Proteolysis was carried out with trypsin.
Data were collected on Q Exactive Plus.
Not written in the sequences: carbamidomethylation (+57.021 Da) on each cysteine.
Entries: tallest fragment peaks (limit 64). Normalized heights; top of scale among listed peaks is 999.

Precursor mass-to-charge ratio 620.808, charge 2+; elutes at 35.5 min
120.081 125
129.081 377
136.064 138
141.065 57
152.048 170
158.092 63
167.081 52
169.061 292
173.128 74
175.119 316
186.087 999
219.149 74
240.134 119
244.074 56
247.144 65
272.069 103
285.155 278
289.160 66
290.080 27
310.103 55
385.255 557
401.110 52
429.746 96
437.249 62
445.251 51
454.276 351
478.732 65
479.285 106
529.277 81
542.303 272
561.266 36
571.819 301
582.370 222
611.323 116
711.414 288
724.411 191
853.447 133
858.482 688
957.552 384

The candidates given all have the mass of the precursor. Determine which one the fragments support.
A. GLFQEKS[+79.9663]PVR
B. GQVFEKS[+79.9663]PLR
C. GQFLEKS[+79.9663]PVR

GQVFEKS[+79.9663]PLR, option B. Count the b and y ions that match: 1 for A, 6 for B and 2 for C.

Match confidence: very high
Interpreted peaks: [(120.081, "imm. F"), (158.092, "a(2)"), (169.061, "b(2)-NH3"), (175.119, "y(1)"), (186.087, "b(2)"), (219.149, "VF-CO internal"), (247.144, "VF internal"), (285.155, "b(3)"), (385.255, "y(3)"), (429.746, "y(7)-H3PO4^2"), (454.276, "y(4)-H3PO4"), (478.732, "y(7)^2"), (561.266, "b(5)"), (571.819, "precursor-H3PO4^2"), (582.370, "y(5)-H3PO4"), (711.414, "y(6)-H3PO4"), (858.482, "y(7)-H3PO4"), (957.552, "y(8)-H3PO4")]